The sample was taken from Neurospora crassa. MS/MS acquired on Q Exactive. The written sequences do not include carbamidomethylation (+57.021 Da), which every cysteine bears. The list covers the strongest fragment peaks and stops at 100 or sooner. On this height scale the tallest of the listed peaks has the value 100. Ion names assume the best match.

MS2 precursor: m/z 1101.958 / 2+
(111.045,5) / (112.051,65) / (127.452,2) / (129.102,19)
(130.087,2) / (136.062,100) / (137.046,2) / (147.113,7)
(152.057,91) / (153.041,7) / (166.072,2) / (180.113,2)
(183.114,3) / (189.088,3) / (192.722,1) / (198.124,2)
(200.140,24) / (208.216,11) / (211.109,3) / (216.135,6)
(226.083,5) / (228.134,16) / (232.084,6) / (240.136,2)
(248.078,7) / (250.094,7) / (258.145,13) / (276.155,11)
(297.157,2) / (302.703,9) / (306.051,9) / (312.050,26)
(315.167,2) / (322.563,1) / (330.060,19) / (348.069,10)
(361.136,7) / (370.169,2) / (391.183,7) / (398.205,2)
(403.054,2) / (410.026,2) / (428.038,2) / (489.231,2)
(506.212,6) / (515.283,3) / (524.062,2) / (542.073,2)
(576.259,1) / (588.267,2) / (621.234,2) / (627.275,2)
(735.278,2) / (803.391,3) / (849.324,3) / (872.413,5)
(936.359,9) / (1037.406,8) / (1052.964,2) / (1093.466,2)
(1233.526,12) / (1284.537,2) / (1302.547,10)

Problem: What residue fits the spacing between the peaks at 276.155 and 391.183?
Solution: They sit 115.028 apart, and that matches aspartate (D) (residue mass 115.027).

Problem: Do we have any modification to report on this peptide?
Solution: Yes. To be listed: phosphorylation on S9.

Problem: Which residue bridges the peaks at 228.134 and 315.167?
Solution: The residue mass of serine (S) is 87.032, which matches the gap of 87.033.

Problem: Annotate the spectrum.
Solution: 147.113: y(1)+ | 276.155: y(2)+ | 391.183: y(3)+ | 506.212: y(4)+ | 621.234: y(5)+ | 735.278: y(6)+ | 849.324: y(7)+ | 936.359: y(8)+ | 1037.406: y(9)+ | 1233.526: y(11)+ | 228.134: b(2)+ | 315.167: b(3)+ | 588.267: b(6)+ | 803.391: b(8)+ | 129.102: y(1)-H2O+ | 130.087: y(1)-NH3+ | 258.145: y(2)-H2O+ | 1302.547: y(12)-H3PO4+ | 211.109: b(2)-NH3+ | 297.157: b(3)-H2O+ | 398.205: b(4)-H2O+ | 872.413: b(9)-H3PO4+ | 200.140: a(2)+ | 1052.964: precursor-H3PO4++ | 361.136: STGD internal

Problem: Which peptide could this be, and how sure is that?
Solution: NLSTGDSKS(ph)PVTSNNDDDEK (confidence 98%)